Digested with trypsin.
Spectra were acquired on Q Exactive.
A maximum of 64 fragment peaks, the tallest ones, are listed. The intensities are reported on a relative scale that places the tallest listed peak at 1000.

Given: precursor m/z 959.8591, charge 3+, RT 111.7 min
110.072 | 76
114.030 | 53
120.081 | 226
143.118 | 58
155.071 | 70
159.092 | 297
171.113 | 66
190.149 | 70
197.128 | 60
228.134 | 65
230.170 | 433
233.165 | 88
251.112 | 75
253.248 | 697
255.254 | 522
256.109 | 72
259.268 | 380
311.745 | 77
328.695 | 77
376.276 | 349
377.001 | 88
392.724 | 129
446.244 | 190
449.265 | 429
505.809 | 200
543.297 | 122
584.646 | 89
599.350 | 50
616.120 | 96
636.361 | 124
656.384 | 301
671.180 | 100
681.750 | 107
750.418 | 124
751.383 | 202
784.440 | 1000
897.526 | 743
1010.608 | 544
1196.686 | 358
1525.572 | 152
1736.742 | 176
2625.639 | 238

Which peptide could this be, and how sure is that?
[TMT6plex]-SEPIQLLWSFIAVQLGDDEMK[TMT6plex]
P(correct): 99%

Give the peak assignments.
{"376.276": "y(1)", "636.361": "y(3)", "751.383": "y(4)", "446.244": "b(2)", "543.297": "b(3)", "656.384": "b(4)", "784.440": "b(5)", "897.526": "b(6)", "1010.608": "b(7)", "1196.686": "b(8)", "143.118": "int(AV-CO)", "171.113": "int(AV)", "228.134": "int(VQ)", "120.081": "F immonium", "159.092": "W immonium", "230.170": "cleaved tag"}

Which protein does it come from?
UBX domain-containing protein (KIW84_043335, A0A9D4XF23, Pisum sativum), residues 400 to 420.

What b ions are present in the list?
b2, b3, b4, b5, b6, b7 and b8.

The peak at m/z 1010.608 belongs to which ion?
You are looking at b(7) at m/z 1010.608, which corresponds to the first 7 residues (SEPIQLL), charge 1+.

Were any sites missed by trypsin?
No site was missed.